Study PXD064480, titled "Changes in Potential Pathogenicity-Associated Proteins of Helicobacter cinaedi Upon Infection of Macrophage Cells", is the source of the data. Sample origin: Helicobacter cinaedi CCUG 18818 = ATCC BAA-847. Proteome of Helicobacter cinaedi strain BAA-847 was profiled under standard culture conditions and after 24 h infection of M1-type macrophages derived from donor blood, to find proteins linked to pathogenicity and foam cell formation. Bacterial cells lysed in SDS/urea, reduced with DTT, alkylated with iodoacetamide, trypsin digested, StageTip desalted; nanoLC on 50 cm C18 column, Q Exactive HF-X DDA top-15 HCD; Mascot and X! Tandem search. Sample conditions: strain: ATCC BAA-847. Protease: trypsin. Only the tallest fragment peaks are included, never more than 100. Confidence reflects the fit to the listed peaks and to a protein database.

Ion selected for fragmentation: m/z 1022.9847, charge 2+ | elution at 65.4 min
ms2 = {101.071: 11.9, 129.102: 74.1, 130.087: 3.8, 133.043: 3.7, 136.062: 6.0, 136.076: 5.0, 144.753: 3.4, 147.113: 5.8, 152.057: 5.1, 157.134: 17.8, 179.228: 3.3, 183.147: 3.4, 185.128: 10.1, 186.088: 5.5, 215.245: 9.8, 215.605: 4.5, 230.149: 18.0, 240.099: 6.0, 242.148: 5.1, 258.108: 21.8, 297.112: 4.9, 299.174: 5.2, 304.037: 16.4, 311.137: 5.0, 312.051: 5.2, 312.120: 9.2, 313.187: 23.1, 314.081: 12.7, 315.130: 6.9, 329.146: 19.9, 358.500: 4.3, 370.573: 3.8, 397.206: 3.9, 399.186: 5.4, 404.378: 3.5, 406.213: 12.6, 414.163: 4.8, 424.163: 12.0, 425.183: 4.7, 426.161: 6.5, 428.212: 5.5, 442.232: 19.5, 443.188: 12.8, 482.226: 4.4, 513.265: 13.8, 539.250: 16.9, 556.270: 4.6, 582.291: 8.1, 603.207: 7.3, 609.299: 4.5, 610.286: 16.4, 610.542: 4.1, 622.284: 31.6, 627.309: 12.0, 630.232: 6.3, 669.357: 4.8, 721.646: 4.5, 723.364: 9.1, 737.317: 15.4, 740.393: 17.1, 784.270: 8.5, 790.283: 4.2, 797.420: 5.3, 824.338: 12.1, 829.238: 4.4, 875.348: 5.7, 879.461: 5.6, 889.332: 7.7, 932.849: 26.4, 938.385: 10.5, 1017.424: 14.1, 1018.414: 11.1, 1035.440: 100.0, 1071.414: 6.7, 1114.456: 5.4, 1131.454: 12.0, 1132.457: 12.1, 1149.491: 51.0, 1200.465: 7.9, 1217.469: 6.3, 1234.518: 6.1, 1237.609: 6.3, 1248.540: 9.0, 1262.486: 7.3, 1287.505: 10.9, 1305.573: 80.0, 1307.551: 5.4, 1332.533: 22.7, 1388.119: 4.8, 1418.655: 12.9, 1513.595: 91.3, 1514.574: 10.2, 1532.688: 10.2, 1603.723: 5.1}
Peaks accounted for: 147.113: y1, 406.213: y3, 622.284: y5, 737.317: y6, 824.338: y7, 938.385: y8, 1035.440: y9, 1149.491: y10, 1248.540: y11, 1305.573: y12, 1418.655: y13, 1532.688: y14, 1603.723: y15, 185.128: b2, 313.187: b3, 442.232: b4, 513.265: b5, 627.309: b6, 740.393: b7, 797.420: b8, 129.102: y1-H2O, 130.087: y1-NH3, 1017.424: y9-H2O, 1018.414: y9-NH3, 1131.454: y10-H2O, 1132.457: y10-NH3, 609.299: b6-H2O, 610.286: b6-NH3, 723.364: b7-NH3, 879.461: b9-NH3, 157.134: a2, 186.088: int AN, 240.099: int QE-H2O, 242.148: int IQ, 258.108: int QE, 299.174: int ANI, 311.137: int QEA-H2O, 315.130: int EAN, 329.146: int QEA, 414.163: int PNSD, 428.212: int EANI, 443.188: int QEAN, 630.232: int PNSDSE, 101.071: imm. Q, 133.043: imm. C(cam)
Putative peptide: AIQEANIGVNPNSDSEC[Carbamidomethyl]VK (confidence 0.99)
Chemical formula: C83H137N25O33S
Mass error: +0.8 ppm
Matched intensity: 63%
Backbone bonds with an ion: 15 of 18
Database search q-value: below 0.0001
Protein match: Ribosome-recycling factor (frr, A0AAI8QH22)
Protein positions: 81-99
Taxon: Helicobacter cinaedi
Measured neutral mass: 2043.955 Da